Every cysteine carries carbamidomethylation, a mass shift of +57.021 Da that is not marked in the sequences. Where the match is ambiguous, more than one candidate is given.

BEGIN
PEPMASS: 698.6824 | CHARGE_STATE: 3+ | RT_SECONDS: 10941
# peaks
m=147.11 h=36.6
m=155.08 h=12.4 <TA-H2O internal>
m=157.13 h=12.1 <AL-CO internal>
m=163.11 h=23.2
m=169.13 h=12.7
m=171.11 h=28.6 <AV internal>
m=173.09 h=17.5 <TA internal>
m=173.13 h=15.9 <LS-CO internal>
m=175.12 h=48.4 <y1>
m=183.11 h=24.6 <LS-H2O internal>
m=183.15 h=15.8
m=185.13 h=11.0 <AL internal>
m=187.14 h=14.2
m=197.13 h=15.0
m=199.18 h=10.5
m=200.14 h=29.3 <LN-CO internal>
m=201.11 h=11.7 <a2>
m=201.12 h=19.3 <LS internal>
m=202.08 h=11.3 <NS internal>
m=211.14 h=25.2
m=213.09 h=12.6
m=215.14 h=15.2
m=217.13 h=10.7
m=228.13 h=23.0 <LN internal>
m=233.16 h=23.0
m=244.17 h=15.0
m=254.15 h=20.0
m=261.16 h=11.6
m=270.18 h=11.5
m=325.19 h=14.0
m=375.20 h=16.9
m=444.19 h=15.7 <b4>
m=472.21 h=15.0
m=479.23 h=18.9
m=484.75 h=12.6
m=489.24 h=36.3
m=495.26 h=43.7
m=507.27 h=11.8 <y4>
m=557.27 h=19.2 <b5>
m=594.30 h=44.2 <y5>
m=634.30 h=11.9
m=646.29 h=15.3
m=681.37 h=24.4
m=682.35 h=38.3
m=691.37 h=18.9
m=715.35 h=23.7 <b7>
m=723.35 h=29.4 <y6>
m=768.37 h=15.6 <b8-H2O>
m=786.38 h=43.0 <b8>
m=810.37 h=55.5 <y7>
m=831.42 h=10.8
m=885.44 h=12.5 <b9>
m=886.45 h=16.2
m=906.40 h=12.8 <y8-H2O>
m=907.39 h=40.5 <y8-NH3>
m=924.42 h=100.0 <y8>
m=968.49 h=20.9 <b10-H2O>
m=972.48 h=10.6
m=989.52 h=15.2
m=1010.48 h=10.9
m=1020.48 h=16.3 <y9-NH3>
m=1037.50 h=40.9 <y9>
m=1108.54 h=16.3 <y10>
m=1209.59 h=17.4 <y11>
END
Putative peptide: PMSQLSAAVTALNSESNFAR, 0.99
PTMs: none; Calculated mass: 2093.0212 Da; Precursor mass error: +2.0 ppm; Bond coverage: 13 of 19; Protein's organism: Homo sapiens; Measured neutral mass: 2093.025 Da

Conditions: Species sampled: Homo sapiens. Recorded for this sample: material: cell line; strain: OVSAHO. The fragments were produced by HCD.